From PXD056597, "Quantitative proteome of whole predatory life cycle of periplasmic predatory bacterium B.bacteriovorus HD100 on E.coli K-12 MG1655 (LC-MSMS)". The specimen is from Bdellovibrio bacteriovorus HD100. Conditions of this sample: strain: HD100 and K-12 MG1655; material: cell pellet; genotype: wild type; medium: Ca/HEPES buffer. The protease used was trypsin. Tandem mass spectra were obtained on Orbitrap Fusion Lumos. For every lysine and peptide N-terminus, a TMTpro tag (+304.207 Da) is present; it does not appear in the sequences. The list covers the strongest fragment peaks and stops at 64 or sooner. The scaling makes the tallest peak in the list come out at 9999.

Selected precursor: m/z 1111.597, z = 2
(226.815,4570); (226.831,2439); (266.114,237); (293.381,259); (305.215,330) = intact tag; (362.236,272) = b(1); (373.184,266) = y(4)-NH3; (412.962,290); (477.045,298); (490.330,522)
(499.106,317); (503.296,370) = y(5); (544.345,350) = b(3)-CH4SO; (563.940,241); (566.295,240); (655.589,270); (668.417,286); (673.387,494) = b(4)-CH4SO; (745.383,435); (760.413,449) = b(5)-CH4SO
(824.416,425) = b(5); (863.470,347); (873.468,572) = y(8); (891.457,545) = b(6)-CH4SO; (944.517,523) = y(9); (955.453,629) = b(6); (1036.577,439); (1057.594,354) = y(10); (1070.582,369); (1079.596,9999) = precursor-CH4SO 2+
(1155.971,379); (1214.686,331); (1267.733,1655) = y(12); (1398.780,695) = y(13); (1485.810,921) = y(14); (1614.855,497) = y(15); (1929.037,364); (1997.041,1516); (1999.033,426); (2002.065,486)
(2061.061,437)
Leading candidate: GM[+15.9949]VESMPLLALQELTGGR - 99%
Mods: oxidation on M2; Molecular formula: C89[13C]7H165N23[15N]2O30S2; Calculated mass: 2221.1771 Da; Bonds covered: 9 of 17; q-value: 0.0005; Protein: Electron transfer flavoprotein-ubiquinone oxidoreductase (etf-QO, Q6MPB3); Precursor neutral mass: 2221.179 Da; Residues the ladder does not order: M2-V3, P7-L8, L11-E13, L14-R18